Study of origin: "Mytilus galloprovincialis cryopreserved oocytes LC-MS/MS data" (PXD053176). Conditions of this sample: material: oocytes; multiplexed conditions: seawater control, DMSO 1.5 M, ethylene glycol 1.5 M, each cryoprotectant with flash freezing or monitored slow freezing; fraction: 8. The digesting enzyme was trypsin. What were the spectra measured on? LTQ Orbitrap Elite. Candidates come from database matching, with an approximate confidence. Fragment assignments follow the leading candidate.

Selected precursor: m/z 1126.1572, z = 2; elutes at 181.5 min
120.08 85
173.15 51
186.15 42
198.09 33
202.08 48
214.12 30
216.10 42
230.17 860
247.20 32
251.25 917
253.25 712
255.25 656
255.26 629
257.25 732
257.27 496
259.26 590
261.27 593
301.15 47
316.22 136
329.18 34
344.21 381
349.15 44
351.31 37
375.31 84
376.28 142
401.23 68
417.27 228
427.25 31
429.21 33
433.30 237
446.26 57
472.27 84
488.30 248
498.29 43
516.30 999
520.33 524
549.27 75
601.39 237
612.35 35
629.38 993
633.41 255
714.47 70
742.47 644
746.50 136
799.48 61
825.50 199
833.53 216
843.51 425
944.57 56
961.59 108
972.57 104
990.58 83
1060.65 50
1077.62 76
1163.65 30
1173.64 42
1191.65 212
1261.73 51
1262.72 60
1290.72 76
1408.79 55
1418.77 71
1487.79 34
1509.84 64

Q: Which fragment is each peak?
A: 516.30 b3; 629.38 b4; 230.17 whole tag; 742.47 b5; 520.33 y3; 843.51 b6; 344.21 b1; 633.41 y4; 488.30 a3; 601.39 a4; 433.30 y2; 417.27 a2; 833.53 y6; 1191.65 b9; 825.50 b6-H2O; 376.28 y1; 746.50 y5; 316.22 a1; 961.59 y7; 972.57 b7-H2O; 120.08 imm. F; 990.58 b7; 1077.62 b8; 1290.72 b10; 714.47 a5; 1509.84 y12; 944.57 y7-NH3; 1408.79 y11; 1261.73 y10; 1060.65 y8; 202.08 int(SN); 301.15 int(SNV); 349.15 int(FSN); 498.29 b3-H2O; 216.10 int(QS); 1173.64 b9-H2O; 612.35 b4-NH3; 329.18 int(QSL); 429.21 int(SNVQ); 198.09 int(QS-H2O); 427.25 b2-H2O; 214.12 int(NV)

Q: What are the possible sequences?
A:
1. [+229.1629]-NTALLTFSNVQSLISGK[+229.1629] (99%)

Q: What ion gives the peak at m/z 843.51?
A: m/z 843.51 is assigned as b6, that is, the first 6 residues (NTALLT), charge 1+.